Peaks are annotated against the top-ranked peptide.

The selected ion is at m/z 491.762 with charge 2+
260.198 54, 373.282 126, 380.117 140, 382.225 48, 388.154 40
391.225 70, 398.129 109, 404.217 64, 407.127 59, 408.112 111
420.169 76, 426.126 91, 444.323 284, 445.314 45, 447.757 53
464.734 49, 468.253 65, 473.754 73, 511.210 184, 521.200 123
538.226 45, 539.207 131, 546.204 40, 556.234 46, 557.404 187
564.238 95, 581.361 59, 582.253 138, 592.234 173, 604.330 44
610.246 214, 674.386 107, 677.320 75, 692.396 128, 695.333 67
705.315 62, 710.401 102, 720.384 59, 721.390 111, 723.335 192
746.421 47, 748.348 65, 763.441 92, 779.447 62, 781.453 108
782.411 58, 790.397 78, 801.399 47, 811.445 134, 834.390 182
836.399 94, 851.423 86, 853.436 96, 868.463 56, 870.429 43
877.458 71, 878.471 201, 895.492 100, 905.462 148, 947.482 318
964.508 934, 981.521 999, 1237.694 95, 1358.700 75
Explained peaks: y2+ +LK = 260.198; y3+ +L = 373.282; y4+ +A = 444.323; y5+ +I = 557.404; y6+ +E(+23.96) = 710.401; y7+ +A = 781.453; y7++ = 391.225; y8+ +N = 895.492; b4+ = 426.126; b5+ +I = 539.207; b6+ +A = 610.246; b7+ +L = 723.335; b8+ +L = 836.399; y6-H2O+ = 692.396; y7-H2O+ = 763.441; y7-H2O++ = 382.225; y8-H2O+ = 877.458; y8-NH3+ = 878.471; b4-H2O+ = 408.112; b5-H2O+ = 521.200; b6-H2O+ = 592.234; b7-H2O+ = 705.315; a4+ = 398.129; a5+ = 511.210; a6+ = 582.253; a7+ = 695.333
ID: SNAEIALLK + an aluminium ion in place of three protons (+23.958 Da) (site open) - 0.90
Measured neutral mass: 981.509 Da

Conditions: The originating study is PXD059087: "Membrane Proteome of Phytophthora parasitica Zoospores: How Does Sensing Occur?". Species sampled: Phytophthora nicotianae. Sample conditions: material: zoospore flagella membrane fraction; time: zoospore stage; medium: V8 liquid medium, then 2% water agar for 7 days, zoospores released in water; extract: membrane-enriched (Mem-PER), SDS-PAGE gel band in-gel tryptic digest. Digest: trypsin. What were the spectra measured on? timsTOF Pro.